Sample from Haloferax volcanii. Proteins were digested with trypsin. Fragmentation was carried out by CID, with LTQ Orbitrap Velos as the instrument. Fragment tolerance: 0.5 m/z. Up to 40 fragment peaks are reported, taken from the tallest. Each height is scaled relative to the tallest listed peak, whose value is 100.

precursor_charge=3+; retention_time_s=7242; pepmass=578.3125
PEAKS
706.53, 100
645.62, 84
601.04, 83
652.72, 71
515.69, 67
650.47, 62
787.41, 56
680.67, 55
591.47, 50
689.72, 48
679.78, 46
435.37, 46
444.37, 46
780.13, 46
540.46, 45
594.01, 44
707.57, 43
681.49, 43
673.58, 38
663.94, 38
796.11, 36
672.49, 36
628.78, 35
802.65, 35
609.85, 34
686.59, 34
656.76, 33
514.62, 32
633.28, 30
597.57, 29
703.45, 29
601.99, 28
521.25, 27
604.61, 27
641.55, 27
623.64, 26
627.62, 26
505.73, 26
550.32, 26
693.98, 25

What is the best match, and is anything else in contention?
- AAGGVLAYVEETGAGVLR - confident, 99%

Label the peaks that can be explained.
y4 = 444.37, y7 +TGA = 673.58, y11(2+) = 597.57, y12(2+) +A = 633.28, y13(2+) +L = 689.72, y16(2+) +GGV = 796.11, b7 = 540.46, b8 +Y = 703.45, b14(2+) = 645.62, b17(2+) +GVL = 780.13, y8 or b9 = 802.65

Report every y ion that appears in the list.
y4, y7, y11, y12, y13 and y16.

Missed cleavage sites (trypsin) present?
No site was missed.